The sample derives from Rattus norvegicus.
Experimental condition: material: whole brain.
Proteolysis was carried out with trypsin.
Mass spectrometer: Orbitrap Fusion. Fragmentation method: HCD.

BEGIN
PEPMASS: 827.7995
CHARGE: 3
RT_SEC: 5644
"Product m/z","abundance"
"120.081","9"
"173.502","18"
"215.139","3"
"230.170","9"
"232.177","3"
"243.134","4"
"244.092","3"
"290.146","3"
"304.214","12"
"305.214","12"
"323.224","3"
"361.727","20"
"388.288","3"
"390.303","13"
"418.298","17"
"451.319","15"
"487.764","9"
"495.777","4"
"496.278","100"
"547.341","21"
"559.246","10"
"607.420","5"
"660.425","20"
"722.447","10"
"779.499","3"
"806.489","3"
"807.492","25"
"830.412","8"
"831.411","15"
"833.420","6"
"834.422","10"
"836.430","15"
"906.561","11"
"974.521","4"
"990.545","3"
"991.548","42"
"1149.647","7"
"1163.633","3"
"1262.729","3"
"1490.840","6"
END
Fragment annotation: y1 451.32, y2 607.42, y2^2 304.21, y3 722.45, y3^2 361.73, y6 991.55, y6^2 496.28, b1 418.30, b2 547.34, b3 660.43, b4 807.49, b5 906.56, b8 1149.65, b9 1262.73, b11 1490.84, y6-NH3 974.52, y6-NH3^2 487.76, a1 390.30, a4 779.50, int. EL-CO 215.14, int. EL 243.13, int. GGE 244.09, imm. F 120.08, tag ion 305.21
Peptide: [+304.2071]-IELFVGGELIDPGDDRK[+304.2071] (99%)
Modifications: a TMTpro tag on the N-terminus and a TMTpro tag on K17
Formula: C99[13C]14H183N23[15N]4O34
Theoretical neutral mass: 2480.3772 Da
Error: -0.2 ppm
Intensity explained: 76%
Cleavages seen: 11 of 16
Source protein: ubiquitinyl hydrolase 1 (Usp9x, A0A0G2K2C7)
Organism: Rattus norvegicus
Observed mass: 2480.377 Da
Stretches of unproven order: G6-E8, I10-D11, P12-D14